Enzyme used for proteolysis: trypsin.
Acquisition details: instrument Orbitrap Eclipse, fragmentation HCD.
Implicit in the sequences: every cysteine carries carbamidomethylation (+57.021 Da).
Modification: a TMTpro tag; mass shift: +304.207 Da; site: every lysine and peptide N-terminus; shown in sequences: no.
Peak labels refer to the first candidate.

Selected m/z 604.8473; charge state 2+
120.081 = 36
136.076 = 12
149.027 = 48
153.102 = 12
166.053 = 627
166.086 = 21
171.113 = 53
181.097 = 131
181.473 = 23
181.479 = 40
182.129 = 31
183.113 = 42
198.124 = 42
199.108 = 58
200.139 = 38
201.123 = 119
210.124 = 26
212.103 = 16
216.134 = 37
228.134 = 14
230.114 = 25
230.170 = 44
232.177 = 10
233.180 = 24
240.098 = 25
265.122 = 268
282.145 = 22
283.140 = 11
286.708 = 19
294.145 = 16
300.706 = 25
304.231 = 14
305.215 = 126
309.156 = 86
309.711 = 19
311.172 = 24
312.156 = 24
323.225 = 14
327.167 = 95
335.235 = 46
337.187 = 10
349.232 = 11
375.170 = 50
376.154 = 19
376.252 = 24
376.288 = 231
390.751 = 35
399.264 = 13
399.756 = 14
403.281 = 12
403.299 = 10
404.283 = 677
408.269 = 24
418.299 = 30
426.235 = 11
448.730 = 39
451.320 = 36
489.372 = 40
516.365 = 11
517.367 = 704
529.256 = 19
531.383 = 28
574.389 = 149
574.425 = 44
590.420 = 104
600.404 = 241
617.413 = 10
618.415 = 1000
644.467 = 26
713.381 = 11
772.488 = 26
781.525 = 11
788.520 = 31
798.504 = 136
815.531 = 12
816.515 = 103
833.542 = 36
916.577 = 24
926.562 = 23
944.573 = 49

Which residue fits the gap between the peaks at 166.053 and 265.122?
Difference 99.069, in line with valine (V) (residue mass 99.068).

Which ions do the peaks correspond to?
{"y1": 166.053, "internal TP-CO": 171.113, "internal TP-H2O": 181.097, "internal TP": 199.108, "internal QV-CO": 200.139, "y2-CH4SO": 201.123, "internal TQ-H2O": 212.103, "internal QV": 228.134, "internal TQ": 230.114, "y2": 265.122, "whole tag": 305.215, "internal PTQ-H2O": 309.156, "internal PTQ": 327.167, "y3-H2O": 375.170, "y3-NH3": 376.154, "a1": 376.288, "b1": 404.283, "internal PTQV": 426.235, "a2": 489.372, "b2": 517.367, "a3": 590.420, "b3-H2O": 600.404, "b3": 618.415, "a5": 788.520, "b5-H2O": 798.504, "b5": 816.515, "a6": 916.577, "b6-H2O": 926.562, "b6": 944.573}

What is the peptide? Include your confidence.
VLTPTQVM[+15.9949] - 0.99